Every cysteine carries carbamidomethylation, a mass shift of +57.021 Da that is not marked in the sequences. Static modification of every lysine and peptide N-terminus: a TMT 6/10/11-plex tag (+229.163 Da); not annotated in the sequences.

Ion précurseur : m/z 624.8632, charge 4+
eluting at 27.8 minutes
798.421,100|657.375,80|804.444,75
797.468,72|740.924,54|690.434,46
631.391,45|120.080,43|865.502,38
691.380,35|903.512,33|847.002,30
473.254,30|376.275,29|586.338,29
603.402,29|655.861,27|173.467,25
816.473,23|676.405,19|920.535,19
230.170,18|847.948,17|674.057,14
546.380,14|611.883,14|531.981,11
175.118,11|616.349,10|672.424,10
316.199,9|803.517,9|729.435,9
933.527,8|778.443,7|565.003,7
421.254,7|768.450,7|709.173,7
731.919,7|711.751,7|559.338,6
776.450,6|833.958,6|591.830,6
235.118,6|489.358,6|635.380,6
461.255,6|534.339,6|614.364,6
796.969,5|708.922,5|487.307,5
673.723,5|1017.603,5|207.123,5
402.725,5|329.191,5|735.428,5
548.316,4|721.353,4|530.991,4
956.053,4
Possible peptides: {"QDLAFVIEEKPHPLFVR": "99%"}
PTMs: only the fixed ones
Chemical formula: C112[13C]8H188N26[15N]2O29
Monoisotopic mass: 2495.4306 Da
Error: -2.8 ppm
Explained intensity: 62%
Backbone bonds with an ion: 14 of 16
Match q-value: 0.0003
Source protein: J domain-containing protein (CTHT_0065710, G0SGB3)
Location: 266-282
Species: Chaetomium thermophilum
Precursor neutral mass: 2495.424 Da
Order not fixed by the main ion series: Q1-D2, F15-V16
Peaks accounted for:
798.421,100 [unknown]|657.375,80 [b4]|804.444,75 [b5]
797.468,72 [y11^2]|740.924,54 [y10^2]|690.434,46 [unknown]
631.391,45 [y5]|120.080,43 [immonium F]|865.502,38 [y7]
691.380,35 [unknown]|903.512,33 [b6]|847.002,30 [y12^2]
473.254,30 [b2]|376.275,29 [unknown]|586.338,29 [b3]
603.402,29 [unknown]|655.861,27 [unknown]|173.467,25 [unknown]
816.473,23 [b10^2]|676.405,19 [y9^2]|920.535,19 [y13^2]
230.170,18 [whole tag]|847.948,17 [unknown]|674.057,14 [unknown]
546.380,14 [unknown]|611.883,14 [y8^2]|531.981,11 [y11^3]
175.118,11 [y1]|616.349,10 [internal-EEK]|672.424,10 [unknown]
316.199,9 [y5^2]|803.517,9 [unknown]|729.435,9 [internal-IEEK]
933.527,8 [b12^2]|778.443,7 [unknown]|565.003,7 [y12^3]
421.254,7 [y3]|768.450,7 [y6]|709.173,7 [unknown]
731.919,7 [y10-18^2]|711.751,7 [unknown]|559.338,6 [unknown]
776.450,6 [a5]|833.958,6 [unknown]|591.830,6 [unknown]
235.118,6 [internal-PH]|489.358,6 [unknown]|635.380,6 [unknown]
461.255,6 [unknown]|534.339,6 [y4]|614.364,6 [y5-17]
796.969,5 [unknown]|708.922,5 [unknown]|487.307,5 [internal-EK]
673.723,5 [unknown]|1017.603,5 [unknown]|207.123,5 [internal-PH-28]
402.725,5 [unknown]|329.191,5 [unknown]|735.428,5 [unknown]
548.316,4 [unknown]|721.353,4 [unknown]|530.991,4 [unknown]
956.053,4 [y14^2]

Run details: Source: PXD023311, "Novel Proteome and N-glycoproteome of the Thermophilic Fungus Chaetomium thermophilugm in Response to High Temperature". Sample species: Thermochaetoides thermophila. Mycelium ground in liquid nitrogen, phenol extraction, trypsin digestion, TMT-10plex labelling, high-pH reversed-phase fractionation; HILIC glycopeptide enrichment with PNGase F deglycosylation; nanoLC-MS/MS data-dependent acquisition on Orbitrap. Sample conditions: strain: CGMCC 3.17990; material: mycelium; medium: CCM medium; time: 3 days growth; temperature: 30, 50 and 55 °C mixed in one TMT set; fraction: 11. Protein cleavage by trypsin. MS instrument: Q Exactive Plus | fragmentation: HCD.